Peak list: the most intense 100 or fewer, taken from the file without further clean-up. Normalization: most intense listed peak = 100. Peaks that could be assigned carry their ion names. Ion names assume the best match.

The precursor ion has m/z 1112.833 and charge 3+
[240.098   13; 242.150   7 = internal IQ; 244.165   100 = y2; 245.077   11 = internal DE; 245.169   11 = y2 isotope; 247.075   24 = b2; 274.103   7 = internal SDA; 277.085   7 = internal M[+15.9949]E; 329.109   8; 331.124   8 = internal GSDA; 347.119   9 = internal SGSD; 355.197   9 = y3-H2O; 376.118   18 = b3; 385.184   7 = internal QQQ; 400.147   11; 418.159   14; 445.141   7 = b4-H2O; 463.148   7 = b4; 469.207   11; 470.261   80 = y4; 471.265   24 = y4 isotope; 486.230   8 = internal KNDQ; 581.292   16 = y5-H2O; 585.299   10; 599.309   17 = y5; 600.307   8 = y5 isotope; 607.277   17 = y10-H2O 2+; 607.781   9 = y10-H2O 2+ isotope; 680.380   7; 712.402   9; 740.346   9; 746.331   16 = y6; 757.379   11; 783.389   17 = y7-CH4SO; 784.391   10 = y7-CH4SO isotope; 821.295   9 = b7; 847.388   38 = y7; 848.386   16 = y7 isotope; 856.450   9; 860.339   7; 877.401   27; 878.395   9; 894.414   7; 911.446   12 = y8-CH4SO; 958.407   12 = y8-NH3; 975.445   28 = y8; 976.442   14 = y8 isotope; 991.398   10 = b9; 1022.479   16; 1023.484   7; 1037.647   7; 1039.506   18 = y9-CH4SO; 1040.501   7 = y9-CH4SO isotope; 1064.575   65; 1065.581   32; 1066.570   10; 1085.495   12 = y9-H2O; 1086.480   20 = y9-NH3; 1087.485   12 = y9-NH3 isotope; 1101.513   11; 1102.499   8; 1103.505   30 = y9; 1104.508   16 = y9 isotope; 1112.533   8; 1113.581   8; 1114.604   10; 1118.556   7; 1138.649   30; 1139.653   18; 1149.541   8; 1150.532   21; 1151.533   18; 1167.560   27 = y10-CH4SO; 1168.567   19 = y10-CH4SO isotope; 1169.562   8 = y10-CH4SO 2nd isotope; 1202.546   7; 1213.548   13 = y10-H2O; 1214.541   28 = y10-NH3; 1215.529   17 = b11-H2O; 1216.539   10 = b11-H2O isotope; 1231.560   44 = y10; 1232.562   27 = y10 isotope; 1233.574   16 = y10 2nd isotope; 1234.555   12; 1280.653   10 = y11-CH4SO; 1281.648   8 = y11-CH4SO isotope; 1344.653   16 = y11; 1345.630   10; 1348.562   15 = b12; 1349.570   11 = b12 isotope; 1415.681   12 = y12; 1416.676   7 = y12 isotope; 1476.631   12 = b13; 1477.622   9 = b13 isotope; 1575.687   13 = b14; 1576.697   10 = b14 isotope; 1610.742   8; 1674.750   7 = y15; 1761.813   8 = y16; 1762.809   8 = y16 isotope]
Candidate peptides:
* MDESEQTGLKNDQVSGSDAIQQQTM[+15.9949]EPEPK | 99%
Calculated mass: 3335.4769 Da
Bonds covered: 19 of 29
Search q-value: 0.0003
Protein's organism: Saccharomyces cerevisiae
Observed mass: 3335.477 Da
Residues whose order the peaks leave open: M1-D2, E5-T7, G8-L9, K10-D12, G16-D18, P27-E28, P29-K30

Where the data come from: Organism: Saccharomyces cerevisiae. The study maps sites on the H3K79 methyltransferase Dot1p that are phosphorylated by the MAP kinase Hog1p, using in vitro kinase assays with dead-kinase controls (Hog1p-K52R, Hog1p-D144A) to rule out co-purified kinases. This entry holds one run: Dot1p purified from a yeast hog1 slt2 double-knockout strain. Peptides analysed by nano-LC-MS/MS with HCD on an Orbitrap (Q Exactive). The sample: material: purified Dot1p protein (gel band). Peptides were produced with trypsin as the protease. Which instrument? Q Exactive HF.